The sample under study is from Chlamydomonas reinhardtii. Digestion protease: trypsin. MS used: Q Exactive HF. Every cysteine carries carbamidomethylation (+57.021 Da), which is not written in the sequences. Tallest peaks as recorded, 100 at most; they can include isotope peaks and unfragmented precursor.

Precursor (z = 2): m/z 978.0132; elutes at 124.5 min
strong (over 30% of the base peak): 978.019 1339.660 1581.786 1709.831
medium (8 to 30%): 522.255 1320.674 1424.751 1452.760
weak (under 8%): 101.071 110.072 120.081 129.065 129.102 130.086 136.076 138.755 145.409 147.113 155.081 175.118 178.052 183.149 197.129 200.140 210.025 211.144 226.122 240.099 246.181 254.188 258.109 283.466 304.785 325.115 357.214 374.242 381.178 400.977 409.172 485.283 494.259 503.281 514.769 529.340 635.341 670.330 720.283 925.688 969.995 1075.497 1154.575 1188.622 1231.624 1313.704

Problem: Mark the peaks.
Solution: y1 +K at 147.113, y2 +V at 246.181, y3 +Q at 374.242, y4 +E at 503.281, y11 at 1320.674, b4 at 409.172, b5 +L at 522.255, b6 +I at 635.341, b10 at 1154.575, b12 +NA at 1339.660, b12++ at 670.330, b13 +L at 1452.760, b14 +E at 1581.786, b15 +Q at 1709.831, y1-H2O at 129.102, y1-NH3 at 130.086, y3-NH3 at 357.214, a4 at 381.178, a5 at 494.259, a13 at 1424.751, parent++ at 978.019, int PL-CO at 183.149, int PL at 211.144, int EQ-H2O at 240.099, int EQ at 258.109, Q immonium at 101.071, F immonium at 120.081

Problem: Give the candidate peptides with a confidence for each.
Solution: [-17.0265]-QEAPLITDRFNALEQVK, probability 99%

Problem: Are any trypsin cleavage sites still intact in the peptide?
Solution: 1 altogether: after R9.

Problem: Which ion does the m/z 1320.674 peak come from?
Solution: Ion y11 is the peak at m/z 1320.674: the last 11 residues (TDRFNALEQVK), charge 1+.

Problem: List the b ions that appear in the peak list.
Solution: b4, b5, b6, b10, b12, b13, b14 and b15.